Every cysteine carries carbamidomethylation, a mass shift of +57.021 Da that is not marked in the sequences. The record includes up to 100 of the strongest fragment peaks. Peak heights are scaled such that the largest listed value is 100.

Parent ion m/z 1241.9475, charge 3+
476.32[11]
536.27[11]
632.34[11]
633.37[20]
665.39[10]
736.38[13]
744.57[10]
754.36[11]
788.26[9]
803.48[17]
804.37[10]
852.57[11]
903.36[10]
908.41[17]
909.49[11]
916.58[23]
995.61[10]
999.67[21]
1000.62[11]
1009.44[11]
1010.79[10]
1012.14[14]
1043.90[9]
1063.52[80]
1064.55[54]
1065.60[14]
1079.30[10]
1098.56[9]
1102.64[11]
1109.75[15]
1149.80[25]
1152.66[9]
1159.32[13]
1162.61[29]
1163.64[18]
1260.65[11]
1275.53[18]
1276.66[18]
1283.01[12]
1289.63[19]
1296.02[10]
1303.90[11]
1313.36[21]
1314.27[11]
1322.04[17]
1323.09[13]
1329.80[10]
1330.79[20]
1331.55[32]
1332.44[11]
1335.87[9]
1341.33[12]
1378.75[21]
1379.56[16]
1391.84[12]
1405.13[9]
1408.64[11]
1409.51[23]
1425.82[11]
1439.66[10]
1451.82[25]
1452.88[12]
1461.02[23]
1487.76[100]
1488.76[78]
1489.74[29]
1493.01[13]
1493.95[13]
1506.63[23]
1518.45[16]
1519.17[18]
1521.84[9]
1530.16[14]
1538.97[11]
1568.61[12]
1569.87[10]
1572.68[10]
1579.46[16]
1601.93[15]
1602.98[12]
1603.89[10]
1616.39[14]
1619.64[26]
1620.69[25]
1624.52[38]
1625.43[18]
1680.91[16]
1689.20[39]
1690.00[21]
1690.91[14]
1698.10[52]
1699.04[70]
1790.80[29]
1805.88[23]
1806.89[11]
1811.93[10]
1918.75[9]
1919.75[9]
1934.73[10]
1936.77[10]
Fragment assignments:
y4	476.32
y7	803.48
y8	916.58
y9	1063.52
y10	1162.61
y11	1275.53
y13	1487.76
y13 2+	744.57
y16	1790.80
y17	1918.75
y19 2+	1109.75
y25 2+	1408.64
y28 2+	1530.16
b5	536.27
b6	665.39
b7	736.38
b9	908.41
b11	1079.30
b13 2+	633.37
b14	1378.75
b15	1506.63
b16	1619.64
b17	1805.88
b17 2+	903.36
b25 2+	1331.55
b29 2+	1568.61
b30 2+	1624.52
b31 2+	1698.10
b31-H2O 2+	1689.20
y7 isotope	804.37
b9 isotope	909.49
y9 isotope	1064.55
y10 isotope	1163.64
y11 isotope	1276.66
b14 isotope	1379.56
y13 isotope	1488.76
b16 isotope	1620.69
b17 isotope	1806.89
y17 isotope	1919.75
Sequence: GHEVLEAGDGNEGLQLWQTSN(deam)PDLVFLDVLM(ox)PGR
Estimated confidence: 65%
Next best: GHEVLEAGDGNEGLQLWQTSNPDLVFLDVLM(ox)PGR with an M+1 precursor (15%); GHEVLEAGDGNEGLQLWQ(deam)TSNPDLVFLDVLM(ox)PGR (5%)
From protein: Putative response regulator (Bd0621, Q6MQ62); Protein positions: 24-57; Organism: Bdellovibrio bacteriovorus; Precursor neutral mass: 3722.821 Da

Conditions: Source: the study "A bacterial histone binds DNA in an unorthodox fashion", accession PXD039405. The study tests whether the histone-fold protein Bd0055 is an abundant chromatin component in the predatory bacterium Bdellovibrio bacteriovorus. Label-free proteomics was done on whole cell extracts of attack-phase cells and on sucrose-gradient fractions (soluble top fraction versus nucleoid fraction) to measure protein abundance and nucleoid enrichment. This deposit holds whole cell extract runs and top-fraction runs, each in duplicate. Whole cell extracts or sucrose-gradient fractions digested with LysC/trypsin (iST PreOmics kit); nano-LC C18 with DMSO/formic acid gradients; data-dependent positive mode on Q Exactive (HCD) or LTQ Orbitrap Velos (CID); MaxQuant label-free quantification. Sample conditions: organism: Bdellovibrio bacteriovorus; material: cells; extract: sucrose gradient top fraction (soluble cytosolic proteins); method: LTQ Orbitrap Velos, CID, 120 min stepped gradient. Peptides were produced with trypsin as the protease. MS/MS fragmentation: CID. The fragment scans are low resolution (about ±0.5 m/z).